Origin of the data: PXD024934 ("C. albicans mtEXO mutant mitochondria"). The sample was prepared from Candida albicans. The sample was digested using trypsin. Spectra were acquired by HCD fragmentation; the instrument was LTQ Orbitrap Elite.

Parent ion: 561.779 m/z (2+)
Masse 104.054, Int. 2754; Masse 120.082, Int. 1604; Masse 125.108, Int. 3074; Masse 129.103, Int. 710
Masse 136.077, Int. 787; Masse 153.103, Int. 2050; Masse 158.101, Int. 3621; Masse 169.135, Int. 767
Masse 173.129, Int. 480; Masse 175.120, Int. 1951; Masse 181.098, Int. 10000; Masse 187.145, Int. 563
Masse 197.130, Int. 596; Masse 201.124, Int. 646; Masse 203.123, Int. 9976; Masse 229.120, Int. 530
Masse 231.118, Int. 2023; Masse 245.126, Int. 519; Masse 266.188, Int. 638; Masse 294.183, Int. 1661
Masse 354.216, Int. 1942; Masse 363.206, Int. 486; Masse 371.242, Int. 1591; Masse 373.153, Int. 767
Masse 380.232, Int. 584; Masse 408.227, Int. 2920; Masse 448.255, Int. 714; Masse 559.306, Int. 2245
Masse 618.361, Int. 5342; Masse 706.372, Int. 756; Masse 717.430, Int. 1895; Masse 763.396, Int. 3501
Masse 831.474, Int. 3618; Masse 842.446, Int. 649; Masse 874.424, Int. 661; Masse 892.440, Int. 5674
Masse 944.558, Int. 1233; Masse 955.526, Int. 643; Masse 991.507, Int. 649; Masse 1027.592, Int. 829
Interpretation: MVEGFGMPVR [0.99]
Modifications: none; Intensity explained: 46%; Backbone bonds with an ion: 7 of 9; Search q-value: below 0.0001; Source protein: Type I HSP40 co-chaperone (YDJ1, A0A1D8PSQ3); Position in protein: 305-314; Taxon: Candida albicans; Precursor neutral mass: 1121.543 Da
Annotation:
ion	m/z
immonium M	104.054
immonium F	120.082
internal PV-CO	169.135
y1+	175.120
internal PV	197.130
internal VE-CO	201.124
a2+	203.123
internal VE	229.120
b2+	231.118
y3-NH3+	354.216
y3+	371.242
y5+	559.306
y6+	706.372
y7+	763.396
y8-H2O+	874.424
y8+	892.440
y9+	991.507